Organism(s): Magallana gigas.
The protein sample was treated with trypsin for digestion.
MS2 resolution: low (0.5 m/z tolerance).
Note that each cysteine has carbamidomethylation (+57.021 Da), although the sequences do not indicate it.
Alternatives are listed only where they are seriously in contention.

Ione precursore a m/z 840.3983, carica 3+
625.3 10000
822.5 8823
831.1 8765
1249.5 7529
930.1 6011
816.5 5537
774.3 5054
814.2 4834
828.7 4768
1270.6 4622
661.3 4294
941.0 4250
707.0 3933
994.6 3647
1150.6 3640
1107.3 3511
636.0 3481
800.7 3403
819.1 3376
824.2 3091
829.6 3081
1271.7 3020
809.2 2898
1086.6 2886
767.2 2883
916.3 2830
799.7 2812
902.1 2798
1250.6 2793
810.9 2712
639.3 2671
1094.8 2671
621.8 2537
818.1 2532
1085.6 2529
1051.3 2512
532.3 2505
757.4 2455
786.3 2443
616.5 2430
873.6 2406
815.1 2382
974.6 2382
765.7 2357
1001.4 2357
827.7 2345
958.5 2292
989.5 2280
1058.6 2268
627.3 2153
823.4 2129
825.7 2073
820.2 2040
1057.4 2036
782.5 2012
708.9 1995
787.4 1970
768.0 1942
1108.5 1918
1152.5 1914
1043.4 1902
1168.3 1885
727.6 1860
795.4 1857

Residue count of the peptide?
The peptide has 20 residues.

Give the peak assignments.
y4 at 532.3, y5 at 661.3, y6 at 774.3, y8 at 989.5, y9 at 1152.5, y10 at 1249.5, y10(2+) at 625.3, y11(2+) at 707.0, y13(2+) at 828.7, y15(2+) at 941.0, y17(2+) at 1086.6, y18(2+) at 1168.3, b5 at 639.3, b10 at 1270.6, b10(2+) at 636.0, b13(2+) at 809.2, b14(2+) at 873.6, b15(2+) at 930.1, b16(2+) at 994.6, b17(2+) at 1051.3, b9 or b18-H2O(2+) at 1107.3, y10 13C at 1250.6, b10 13C at 1271.7

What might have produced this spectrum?
1. ALYKYPQNEYPYSQLENENR 99%

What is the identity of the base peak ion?
The peak at m/z 625.3 belongs to y10(2+), i.e. the last 10 residues (PYSQLENENR), charge 2+.

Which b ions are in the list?
b5, b10, b13, b14, b15, b16 and b17.

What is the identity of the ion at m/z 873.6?
For m/z 873.6, the assignment is b14(2+): the first 14 residues (ALYKYPQNEYPYSQ), charge 2+.